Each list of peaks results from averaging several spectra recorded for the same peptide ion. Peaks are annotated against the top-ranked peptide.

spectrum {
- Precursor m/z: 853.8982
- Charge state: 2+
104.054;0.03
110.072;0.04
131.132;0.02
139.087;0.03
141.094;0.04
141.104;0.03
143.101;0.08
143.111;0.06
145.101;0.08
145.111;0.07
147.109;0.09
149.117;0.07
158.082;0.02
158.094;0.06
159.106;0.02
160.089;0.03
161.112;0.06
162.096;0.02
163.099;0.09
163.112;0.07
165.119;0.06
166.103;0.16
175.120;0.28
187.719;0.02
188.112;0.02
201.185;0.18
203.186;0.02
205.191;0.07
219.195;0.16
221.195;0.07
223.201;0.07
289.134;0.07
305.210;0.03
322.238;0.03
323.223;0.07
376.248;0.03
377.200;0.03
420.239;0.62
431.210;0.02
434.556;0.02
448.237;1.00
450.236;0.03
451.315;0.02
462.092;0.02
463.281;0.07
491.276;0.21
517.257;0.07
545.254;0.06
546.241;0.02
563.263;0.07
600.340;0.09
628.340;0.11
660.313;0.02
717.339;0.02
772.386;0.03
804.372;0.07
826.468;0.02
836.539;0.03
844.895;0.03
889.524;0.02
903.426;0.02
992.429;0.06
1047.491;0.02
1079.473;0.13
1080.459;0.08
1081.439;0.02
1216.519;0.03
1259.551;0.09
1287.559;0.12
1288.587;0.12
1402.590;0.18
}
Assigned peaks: 104.054: immonium M, 110.072: immonium H, 158.094: y1-NH3, 175.120: y1, 289.134: y2-NH3, 305.210: cleaved tag, 377.200: y3, 420.239: b1, 431.210: y4-NH3, 448.237: y4, 463.281: a2, 491.276: b2, 546.241: y5-NH3, 563.263: y5, 600.340: a3, 628.340: b3, 660.313: y6, 717.339: y7, 772.386: b5, 804.372: y8, 844.895: p-H2O++, 903.426: b6, 992.429: y10, 1047.491: b8, 1079.473: y11, 1080.459: y11 isotope, 1216.519: y12, 1259.551: b10, 1287.559: y13
Peptide: (itraq8)-DAHSGMSGPN(deam)AAMR
Confidence: almost certain, 99%
Mods: an iTRAQ 8-plex tag on the N-terminus and deamidation on N10
Formula: C61[13C]7H111N22[15N]O24S2
Explained intensity: 59%
Backbone bonds with an ion: 12 of 13
Source protein: L-lactate dehydrogenase (lldD, P33232)
Taxon: Escherichia coli
Order taken from the database: A12-M13

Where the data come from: The sample comes from Escherichia coli. These are HCD spectra.